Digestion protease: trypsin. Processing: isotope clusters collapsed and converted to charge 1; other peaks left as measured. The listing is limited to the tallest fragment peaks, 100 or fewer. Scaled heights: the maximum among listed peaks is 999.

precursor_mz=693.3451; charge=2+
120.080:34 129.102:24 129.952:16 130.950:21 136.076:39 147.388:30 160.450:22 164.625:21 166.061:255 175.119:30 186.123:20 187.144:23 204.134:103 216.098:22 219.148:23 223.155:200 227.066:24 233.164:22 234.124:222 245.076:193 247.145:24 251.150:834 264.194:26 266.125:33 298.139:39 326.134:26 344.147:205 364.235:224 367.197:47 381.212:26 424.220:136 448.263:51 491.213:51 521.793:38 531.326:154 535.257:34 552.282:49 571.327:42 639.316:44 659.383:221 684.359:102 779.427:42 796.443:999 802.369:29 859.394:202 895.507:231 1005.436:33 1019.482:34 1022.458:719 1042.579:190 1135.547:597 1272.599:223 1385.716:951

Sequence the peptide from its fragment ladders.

The precursor appears at m/z 693.3451 with charge 2+; its neutral mass is 1384.676 Da.

y ions: C-terminus first, starting mass water plus a proton (19.018):
y2 204.134: +185.116 = possibly G + K (order not shown)
y3 367.197: +163.063 = Y
y4 424.220: +57.023 = G
y5 552.282: +128.062 = Q
y6 639.316: +87.034 = S
y7 802.369: +163.053 = Y
y8 859.394: +57.025 = G
y9 1022.458: +163.064 = Y
y10 1135.547: +113.089 = L/I
y11 1272.599: +137.052 = H
Delta mass, final y ion to intact peptide (MH+): 113.08 = L/I

b ladder from the N-terminus, baseline proton = 1.007:
b2 251.150: +250.143 = possibly H + L/I (order not shown)
b3 364.235: +113.085 = L/I
b? 1019.482: +655.247 = an unassigned stretch
Remaining mass between the last b ion and MH+ - H2O: 348.19 = an unassigned stretch

What the steps support is LHLYGYSQGY<185.116>; they leave the rest open. Leu and Ile weigh the same, so both are written L.

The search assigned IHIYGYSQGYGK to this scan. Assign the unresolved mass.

Gap 185.116 -> GK (185.116)
The peptide's calculated mass is 1384.678 Da.

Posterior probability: 99%
Interpreted peaks: y1-H2O 129.102, imm. Y 136.076, y2-H2O 186.123, y2 204.134, internal-SQ 216.098, a2 223.155, b2 251.150, b3 364.235, y3 367.197, y4 424.220, y5-NH3 535.257, y5 552.282, y6 639.316, y7 802.369, y8 859.394, y9-NH3 1005.436, b9 1019.482, y9 1022.458, y10 1135.547, y11 1272.599